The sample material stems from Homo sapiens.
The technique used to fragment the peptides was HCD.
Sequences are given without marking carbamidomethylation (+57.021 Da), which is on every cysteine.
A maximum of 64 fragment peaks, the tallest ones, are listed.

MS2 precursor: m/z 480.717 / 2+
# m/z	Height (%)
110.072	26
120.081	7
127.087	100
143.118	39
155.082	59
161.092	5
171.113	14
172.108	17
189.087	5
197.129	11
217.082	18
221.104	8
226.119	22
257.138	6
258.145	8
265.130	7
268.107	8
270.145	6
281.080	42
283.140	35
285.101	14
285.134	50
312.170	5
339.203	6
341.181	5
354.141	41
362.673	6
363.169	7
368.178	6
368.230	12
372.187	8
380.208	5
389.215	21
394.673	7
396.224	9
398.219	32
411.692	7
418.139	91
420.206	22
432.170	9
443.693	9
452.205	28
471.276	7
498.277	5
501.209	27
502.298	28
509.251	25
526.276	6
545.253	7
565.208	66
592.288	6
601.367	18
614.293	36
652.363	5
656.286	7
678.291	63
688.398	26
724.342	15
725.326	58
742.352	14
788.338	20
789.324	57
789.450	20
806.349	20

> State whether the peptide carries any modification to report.
Yep: oxidation on M7.

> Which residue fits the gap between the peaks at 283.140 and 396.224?
Peak-to-peak difference 113.084; matches leucine or isoleucine (L/I), residue mass 113.084.

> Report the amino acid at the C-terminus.
Aspartate, written D.

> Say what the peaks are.
110.072: imm H, 120.081: imm F, 127.087: a2, 155.082: b2, 217.082: y2-CH4SO, 226.119: int PQ, 257.138: int FH-CO, 265.130: b3-H2O, 281.080: y2, 283.140: b3, 285.101: int HM(+15.99), 285.134: int FH, 339.203: int PQL, 354.141: y3-CH4SO, 368.230: a4, 389.215: int QLF, 394.673: y6-H2O++, 396.224: b4, 398.219: int LFH, 418.139: y3, 420.206: y7-CH4SO++, 432.170: int FHM(+15.99), 443.693: y7-NH3++, 452.205: y7++, 501.209: y4-CH4SO, 526.276: int QLFH, 545.253: int LFHM(+15.99), 565.208: y4, 614.293: y5-CH4SO, 678.291: y5, 742.352: y6-CH4SO, 788.338: y6-H2O, 789.324: y6-NH3, 806.349: y6

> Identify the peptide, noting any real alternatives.
GPQLFHM(+15.99)D (confidence 0.99)

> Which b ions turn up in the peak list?
b2, b3 and b4.